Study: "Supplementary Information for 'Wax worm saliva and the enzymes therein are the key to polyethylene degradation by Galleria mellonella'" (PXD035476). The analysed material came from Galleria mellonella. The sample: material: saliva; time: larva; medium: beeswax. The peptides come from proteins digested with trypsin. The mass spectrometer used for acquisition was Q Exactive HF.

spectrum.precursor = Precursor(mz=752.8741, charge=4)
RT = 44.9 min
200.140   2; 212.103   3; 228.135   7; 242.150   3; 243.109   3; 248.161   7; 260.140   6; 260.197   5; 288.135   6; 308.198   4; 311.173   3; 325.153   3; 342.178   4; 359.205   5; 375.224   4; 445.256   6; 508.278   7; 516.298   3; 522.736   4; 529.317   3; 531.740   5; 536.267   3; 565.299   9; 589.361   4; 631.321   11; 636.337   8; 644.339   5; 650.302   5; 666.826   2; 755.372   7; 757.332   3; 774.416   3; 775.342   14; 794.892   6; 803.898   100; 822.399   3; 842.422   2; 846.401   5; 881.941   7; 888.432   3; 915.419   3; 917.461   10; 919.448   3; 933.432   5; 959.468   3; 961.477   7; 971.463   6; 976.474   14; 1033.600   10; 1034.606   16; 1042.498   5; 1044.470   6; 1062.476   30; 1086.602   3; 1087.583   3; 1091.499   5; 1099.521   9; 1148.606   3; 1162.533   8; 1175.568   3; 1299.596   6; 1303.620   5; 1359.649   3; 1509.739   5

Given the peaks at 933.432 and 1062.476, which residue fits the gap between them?
For a gap of 129.044, the match is glutamate (E), with residue mass 129.043.

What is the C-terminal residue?
Lysine, i.e. K.

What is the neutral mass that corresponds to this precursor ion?
That works out to 3007.467 Da: (m/z − 1.00728) × 4.

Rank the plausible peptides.
TWKLDSDSEIAGVPPLHADGPGEAGPYTK
Certainty: 99%
Other contenders: n/a

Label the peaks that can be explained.
- y16++, 803.90
- b9, 1062.48
- y10, 976.47
- int PPLHAD, 631.32
- y19++, 917.46
- y5, 565.30
- y12, 1162.53
- y6, 636.34
- y4, 508.28
- y2, 248.16
- y15++, 755.37
- y18++, 881.94
- b9-H2O, 1044.47
- y13, 1299.60
- a2, 260.14
- int PPLH, 445.26
- y16-H2O++, 794.89
- b2, 288.14
- y11, 1091.50
- y15, 1509.74
- b7, 846.40
- b12, 1303.62
- b8, 933.43
- b5, 644.34
- b9++, 531.74
- y13++, 650.30
- int PPL, 308.20
- b9-H2O++, 522.74
- y9, 919.45
- y8, 822.40
- int GPG, 212.10
- int IAG, 242.15
- b8-H2O, 915.42
- b10, 1175.57
- b4, 529.32
- y16+++, 536.27
Likely interfering peptide: LNNQPFTVTIDIK (2+), giving b2 228.14, y2 260.20, b3 342.18, y3 375.22, y5 589.36, y9 1033.60